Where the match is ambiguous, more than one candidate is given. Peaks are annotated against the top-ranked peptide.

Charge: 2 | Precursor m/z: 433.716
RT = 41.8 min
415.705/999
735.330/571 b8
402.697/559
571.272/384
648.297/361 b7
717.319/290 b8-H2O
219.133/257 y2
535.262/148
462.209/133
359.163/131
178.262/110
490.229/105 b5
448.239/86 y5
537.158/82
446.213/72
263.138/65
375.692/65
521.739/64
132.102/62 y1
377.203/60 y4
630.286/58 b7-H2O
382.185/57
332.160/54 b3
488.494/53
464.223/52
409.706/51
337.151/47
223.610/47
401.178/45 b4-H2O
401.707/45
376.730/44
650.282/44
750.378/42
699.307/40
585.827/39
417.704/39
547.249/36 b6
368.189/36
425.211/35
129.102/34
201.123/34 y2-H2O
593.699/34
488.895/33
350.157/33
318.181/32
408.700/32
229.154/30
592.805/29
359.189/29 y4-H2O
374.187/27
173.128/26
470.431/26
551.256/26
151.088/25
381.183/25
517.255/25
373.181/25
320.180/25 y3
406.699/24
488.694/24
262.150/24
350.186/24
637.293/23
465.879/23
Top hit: YPASAGTSL
ID confidence: 0.98
Mods: none
Theoretical neutral mass: 865.4181 Da
Intensity explained: 34%
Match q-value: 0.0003
Precursor neutral mass: 865.417 Da

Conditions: Derived from Homo sapiens. The sample: material: brain tumor tissue; clinical group: medulloblastoma; extract: HLA class I immunoprecipitation (W6/32). Prep note: protease digestion skipped. Peptides were fragmented with CID and the spectra were recorded on Orbitrap Fusion Lumos.